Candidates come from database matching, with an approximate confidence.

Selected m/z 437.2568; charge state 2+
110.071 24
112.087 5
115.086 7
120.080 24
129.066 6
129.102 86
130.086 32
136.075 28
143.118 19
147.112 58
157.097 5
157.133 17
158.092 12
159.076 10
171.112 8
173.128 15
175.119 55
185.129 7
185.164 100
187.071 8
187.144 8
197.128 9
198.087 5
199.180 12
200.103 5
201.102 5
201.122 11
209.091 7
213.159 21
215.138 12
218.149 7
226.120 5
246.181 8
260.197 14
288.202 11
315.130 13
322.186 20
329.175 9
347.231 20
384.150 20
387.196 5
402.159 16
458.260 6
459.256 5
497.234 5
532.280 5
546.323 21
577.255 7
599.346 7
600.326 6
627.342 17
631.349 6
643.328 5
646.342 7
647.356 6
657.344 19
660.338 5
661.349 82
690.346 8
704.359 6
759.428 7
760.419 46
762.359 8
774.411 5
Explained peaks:
ion	m/z
y1	147.112
y2	260.197
y3	347.231
y5	546.323
y6	661.349
y7	760.419
b2	213.159
y1-18	129.102
y1-17	130.086
y4-17	458.260
a2	185.164
internal DAQ	315.130
internal DAQS	402.159
Rank 1: IVDAQSLK
ID confidence: 0.99
Other possibilities: none
Modified residues: none
Elemental formula: C38H68N10O13
Mass error: +2.6 ppm
Explained intensity: 49%
Bonds covered: 6 of 7

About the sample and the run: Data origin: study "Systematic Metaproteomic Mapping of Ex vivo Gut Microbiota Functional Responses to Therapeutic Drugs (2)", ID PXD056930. Recorded for this sample: organism: human gut metagenome; material: feces (ex vivo cultured gut microbiota). The digestion used trypsin. MS2 spectra: HCD, acquired on Orbitrap Exploris 480.